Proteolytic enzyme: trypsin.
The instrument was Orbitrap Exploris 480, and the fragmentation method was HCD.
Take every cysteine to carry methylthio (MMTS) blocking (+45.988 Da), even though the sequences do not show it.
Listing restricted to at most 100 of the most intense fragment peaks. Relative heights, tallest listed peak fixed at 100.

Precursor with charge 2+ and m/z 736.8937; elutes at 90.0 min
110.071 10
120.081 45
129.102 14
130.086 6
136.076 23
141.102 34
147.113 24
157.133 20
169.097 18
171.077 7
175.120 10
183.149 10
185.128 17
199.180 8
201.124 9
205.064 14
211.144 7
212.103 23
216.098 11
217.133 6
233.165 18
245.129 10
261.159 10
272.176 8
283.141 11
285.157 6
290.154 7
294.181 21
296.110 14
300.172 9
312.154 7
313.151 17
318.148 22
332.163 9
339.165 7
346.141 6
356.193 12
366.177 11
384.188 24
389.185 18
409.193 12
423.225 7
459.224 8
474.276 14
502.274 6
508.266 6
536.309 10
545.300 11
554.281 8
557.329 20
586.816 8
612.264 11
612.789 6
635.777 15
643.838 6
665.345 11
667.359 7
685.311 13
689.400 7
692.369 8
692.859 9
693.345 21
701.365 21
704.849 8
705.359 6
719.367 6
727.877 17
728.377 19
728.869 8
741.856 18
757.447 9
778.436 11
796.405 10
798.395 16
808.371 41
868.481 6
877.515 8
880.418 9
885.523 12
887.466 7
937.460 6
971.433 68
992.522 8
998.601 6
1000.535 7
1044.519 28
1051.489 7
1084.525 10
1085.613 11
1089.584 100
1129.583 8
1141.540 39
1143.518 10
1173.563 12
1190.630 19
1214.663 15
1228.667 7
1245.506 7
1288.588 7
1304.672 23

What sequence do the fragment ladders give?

The precursor appears at m/z 736.8937 with charge 2+; its neutral mass is 1471.773 Da.

The y ions, taken from the C-terminus, build up from water plus a proton (19.018):
y1 147.113: +128.095 = K
y2 294.181: +147.068 = F
y3 423.225: +129.044 = E
y4 536.309: +113.084 = L/I
y5 665.345: +129.036 = E
y6 778.436: +113.091 = L/I
y8 992.522: +214.086 = maybe D + V; order not shown
y9 1089.584: +97.062 = P
y10 1190.630: +101.046 = T
y11 1304.672: +114.042 = N
From the last y ion to the whole peptide (MH+): 168.11 = maybe A + P; order not shown

b series, read from the N-terminus, beginning at a proton (1.007):
b2 169.097: +168.090 = maybe A + P; order not shown
b3 283.141: +114.044 = N
b4 384.188: +101.047 = T
b(n) 937.460: +553.272 = a gap, left open

Putting the steps together: [168.090]NTP[214.086]LELEFK. This is not a full sequence. Each L may be isoleucine.

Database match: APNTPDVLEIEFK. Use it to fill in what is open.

AP accounts for the 168.090 gap (calc. 168.090).
DV accounts for the 214.086 gap (calc. 214.095).
Peptide mass: 1471.756 Da (calculated).

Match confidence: very likely
Assigned peaks:
120.081 imm. F
129.102 y1-H2O
130.086 y1-NH3
141.102 a2
147.113 y1
169.097 b2
283.141 b3
294.181 y2
312.154 PDV internal
313.151 PNT internal
356.193 a4
366.177 b4-H2O
384.188 b4
423.225 y3
536.309 y4
545.300 y9++
554.281 PDVLE internal
586.816 y10-H2O++
643.838 y11-H2O++
665.345 y5
692.369 y12-H2O++
692.859 y12-NH3++
701.365 y12++
727.877 precursor-H2O++
728.377 precursor-NH3++
778.436 y6
937.460 b9
992.522 y8
1089.584 y9
1190.630 y10
1304.672 y11